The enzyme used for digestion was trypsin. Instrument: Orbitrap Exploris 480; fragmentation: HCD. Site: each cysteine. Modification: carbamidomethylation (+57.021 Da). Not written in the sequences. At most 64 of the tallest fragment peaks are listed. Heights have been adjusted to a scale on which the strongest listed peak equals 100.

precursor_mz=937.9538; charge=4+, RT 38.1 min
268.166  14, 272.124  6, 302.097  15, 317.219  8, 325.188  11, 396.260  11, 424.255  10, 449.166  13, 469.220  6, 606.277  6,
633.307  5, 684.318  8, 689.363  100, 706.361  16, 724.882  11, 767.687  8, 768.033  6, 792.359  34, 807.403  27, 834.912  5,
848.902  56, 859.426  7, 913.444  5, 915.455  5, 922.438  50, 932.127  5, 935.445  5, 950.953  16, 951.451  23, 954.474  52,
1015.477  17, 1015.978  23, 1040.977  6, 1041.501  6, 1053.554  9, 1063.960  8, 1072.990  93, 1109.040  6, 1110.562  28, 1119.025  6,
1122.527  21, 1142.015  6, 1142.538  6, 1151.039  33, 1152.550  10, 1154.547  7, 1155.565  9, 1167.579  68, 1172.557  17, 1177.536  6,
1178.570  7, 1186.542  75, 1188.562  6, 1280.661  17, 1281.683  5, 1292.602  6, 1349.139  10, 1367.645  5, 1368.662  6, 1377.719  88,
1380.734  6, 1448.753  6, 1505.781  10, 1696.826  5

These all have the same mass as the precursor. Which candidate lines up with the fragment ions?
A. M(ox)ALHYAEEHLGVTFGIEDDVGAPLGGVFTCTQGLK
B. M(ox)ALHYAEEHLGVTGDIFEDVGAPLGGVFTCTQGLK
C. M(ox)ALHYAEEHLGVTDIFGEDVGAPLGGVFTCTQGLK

C, which is M(ox)ALHYAEEHLGVTDIFGEDVGAPLGGVFTCTQGLK.

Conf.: confident, 98%
Peaks accounted for: 268.166 -> b3-CH4SO+ | 272.124 -> internal DVG | 302.097 -> internal GED | 317.219 -> y3+ | 325.188 -> internal VGAP | 424.255 -> internal PLGGV | 449.166 -> internal FGED | 469.220 -> b4+ | 606.277 -> b10++ | 684.318 -> b12++ | 689.363 -> y13++ | 706.361 -> y6+ | 724.882 -> y14++ | 767.687 -> b21+++ | 792.359 -> b14++ | 807.403 -> y7+ | 848.902 -> b15++ | 913.444 -> b16-H2O++ | 922.438 -> b16++ | 950.953 -> b17++ | 951.451 -> b17++ isotope | 954.474 -> y8+ | 1015.477 -> b18++ | 1015.978 -> b18++ isotope | 1053.554 -> y9+ | 1063.960 -> b19-H2O++ | 1072.990 -> b19++ | 1110.562 -> y10+ | 1122.527 -> b20++ | 1142.015 -> b21-H2O++ | 1151.039 -> b21++ | 1167.579 -> y11+ | 1177.536 -> b22-H2O++ | 1186.542 -> b22++ | 1280.661 -> y12+ | 1367.645 -> b12+ | 1377.719 -> y13+ | 1448.753 -> y14+ | 1505.781 -> y15+ | 1696.826 -> b15+